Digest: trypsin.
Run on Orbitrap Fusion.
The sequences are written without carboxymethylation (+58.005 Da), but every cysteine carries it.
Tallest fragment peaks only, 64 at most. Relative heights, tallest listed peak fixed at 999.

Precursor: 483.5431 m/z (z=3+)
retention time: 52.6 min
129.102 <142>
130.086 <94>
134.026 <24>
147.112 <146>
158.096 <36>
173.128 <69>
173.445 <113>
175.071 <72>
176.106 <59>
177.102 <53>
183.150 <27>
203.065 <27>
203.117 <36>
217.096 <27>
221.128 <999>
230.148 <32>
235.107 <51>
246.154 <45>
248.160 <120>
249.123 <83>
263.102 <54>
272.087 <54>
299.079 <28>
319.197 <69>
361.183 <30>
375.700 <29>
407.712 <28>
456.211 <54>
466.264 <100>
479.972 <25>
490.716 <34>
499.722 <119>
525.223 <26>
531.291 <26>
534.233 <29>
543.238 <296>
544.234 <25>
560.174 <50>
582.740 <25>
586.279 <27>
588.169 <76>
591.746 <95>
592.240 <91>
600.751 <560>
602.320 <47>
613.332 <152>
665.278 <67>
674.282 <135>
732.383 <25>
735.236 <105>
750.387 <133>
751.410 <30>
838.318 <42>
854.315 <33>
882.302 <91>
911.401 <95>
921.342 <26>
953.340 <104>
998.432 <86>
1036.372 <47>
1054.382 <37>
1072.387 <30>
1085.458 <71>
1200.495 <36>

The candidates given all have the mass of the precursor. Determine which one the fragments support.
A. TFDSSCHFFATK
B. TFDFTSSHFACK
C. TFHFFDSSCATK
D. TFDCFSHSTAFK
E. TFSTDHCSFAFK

Option: A; peptide: TFDSSCHFFATK. Tally of matched b and y ions: 17 for A, 7 for B, 7 for C, 8 for D and 5 for E.

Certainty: almost certain, 99%
Annotation:
ion	m/z
y1-18	129.10
y1-17	130.09
y1	147.11
int(SS)	175.07
int(DS)	203.07
a2	221.13
y2-18	230.15
int(FD-28)	235.11
y2	248.16
b2	249.12
int(FD)	263.10
int(CH)	299.08
y3	319.20
y6^2	375.70
y7^2	456.21
y4	466.26
y8-18^2	490.72
y8^2	499.72
y9-18^2	534.23
y9^2	543.24
y10-18^2	591.75
y10^2	600.75
y5	613.33
y11-18^2	665.28
y11^2	674.28
y6-18	732.38
y6	750.39
y7	911.40
y8	998.43
y9	1085.46
y10	1200.50